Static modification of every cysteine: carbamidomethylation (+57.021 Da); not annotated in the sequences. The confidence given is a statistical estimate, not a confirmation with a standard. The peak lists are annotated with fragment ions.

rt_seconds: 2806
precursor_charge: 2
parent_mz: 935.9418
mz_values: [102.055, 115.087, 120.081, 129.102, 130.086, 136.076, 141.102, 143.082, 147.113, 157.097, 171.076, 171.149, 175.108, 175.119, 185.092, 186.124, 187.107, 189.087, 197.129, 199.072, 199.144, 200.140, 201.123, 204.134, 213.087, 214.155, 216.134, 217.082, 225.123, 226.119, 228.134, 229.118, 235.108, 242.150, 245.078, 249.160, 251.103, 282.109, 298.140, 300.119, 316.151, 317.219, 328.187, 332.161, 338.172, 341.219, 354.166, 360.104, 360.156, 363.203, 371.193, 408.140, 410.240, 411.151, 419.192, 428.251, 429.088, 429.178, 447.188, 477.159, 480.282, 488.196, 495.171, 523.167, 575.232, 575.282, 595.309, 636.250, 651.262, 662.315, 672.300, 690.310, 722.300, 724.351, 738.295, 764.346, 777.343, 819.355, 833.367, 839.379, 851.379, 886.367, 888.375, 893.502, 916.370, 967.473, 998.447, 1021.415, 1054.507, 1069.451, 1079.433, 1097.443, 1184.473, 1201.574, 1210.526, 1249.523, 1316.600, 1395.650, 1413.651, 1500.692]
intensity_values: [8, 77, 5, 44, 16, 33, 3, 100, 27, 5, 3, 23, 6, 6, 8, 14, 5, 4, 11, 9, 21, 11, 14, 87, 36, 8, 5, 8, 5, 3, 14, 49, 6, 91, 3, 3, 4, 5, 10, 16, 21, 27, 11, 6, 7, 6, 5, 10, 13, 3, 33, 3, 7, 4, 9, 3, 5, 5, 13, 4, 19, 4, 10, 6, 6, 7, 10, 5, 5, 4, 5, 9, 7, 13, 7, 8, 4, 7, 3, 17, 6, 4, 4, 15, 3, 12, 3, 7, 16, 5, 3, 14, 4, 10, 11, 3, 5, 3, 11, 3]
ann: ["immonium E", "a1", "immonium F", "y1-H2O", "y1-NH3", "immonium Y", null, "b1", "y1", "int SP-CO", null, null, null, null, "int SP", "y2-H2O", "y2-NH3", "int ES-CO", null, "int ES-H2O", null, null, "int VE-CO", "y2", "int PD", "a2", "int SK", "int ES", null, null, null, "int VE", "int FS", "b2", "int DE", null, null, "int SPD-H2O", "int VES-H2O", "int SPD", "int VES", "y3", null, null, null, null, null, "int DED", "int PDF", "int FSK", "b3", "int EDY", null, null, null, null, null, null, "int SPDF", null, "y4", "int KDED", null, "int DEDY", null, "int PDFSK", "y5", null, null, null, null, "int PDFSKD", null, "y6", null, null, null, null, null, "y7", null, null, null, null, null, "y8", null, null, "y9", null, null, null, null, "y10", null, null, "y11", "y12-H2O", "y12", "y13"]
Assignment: (carb)-VVESPDFSKDEDYLGK
Reliability: very high
Molecular formula: C82H123N19O31 | Monoisotopic mass: 1869.8632 Da | Share of listed intensity explained: 74% | Protein: SEC23-interacting protein (SEC23IP, Q9Y6Y8) | Protein positions: 923-938

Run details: Organism: Homo sapiens. Recorded for this sample: clinical group: histologically normal; time: adult; material: CD4+ T cells; extract: basic reversed-phase peptide fractionation; method: basic reversed-phase fractionation, LTQ Orbitrap Velos; fraction: 20. The proteins had been digested by trypsin. Peptide fragmentation: HCD.